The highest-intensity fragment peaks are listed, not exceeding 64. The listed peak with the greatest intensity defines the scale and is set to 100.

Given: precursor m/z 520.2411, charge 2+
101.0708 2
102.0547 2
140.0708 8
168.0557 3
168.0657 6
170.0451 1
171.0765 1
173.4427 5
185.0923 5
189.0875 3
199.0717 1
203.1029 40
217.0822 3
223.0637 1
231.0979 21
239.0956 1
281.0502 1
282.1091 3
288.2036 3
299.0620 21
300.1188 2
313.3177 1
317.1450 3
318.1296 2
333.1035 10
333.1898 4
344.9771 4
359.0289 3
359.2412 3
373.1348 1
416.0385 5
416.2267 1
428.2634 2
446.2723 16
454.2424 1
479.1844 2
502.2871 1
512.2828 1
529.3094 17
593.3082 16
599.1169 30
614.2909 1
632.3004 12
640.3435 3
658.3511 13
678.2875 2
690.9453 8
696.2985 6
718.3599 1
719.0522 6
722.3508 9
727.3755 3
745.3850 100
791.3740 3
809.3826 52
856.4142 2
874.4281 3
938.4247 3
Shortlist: {"TESEM(ox)SARI": "confident, 99%"}
Modifications: oxidation on M5 | Elemental formula: C40H70N12O18S | Precursor error: +2.4 ppm | Matched intensity: 63% | Cleavages seen: 7 of 8 | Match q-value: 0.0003 | Protein's organism: Homo sapiens | Neutral mass: 1038.468 Da | Order not shown by the fragments: R8-I9
Peak identities:
102.0547  imm(E)
203.1029  a2
231.0979  b2
288.2036  y2
300.1188  b3-18
318.1296  b3
359.2412  y3
428.2634  y4-18
446.2723  y4
529.3094  y5-64
593.3082  y5
658.3511  y6-64
722.3508  y6
745.3850  y7-64
791.3740  y7-18
809.3826  y7
874.4281  y8-64
938.4247  y8

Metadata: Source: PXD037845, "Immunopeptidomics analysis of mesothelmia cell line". Taxon: Homo sapiens. There was no protease digestion in this experiment. The measurements were made on Orbitrap Fusion.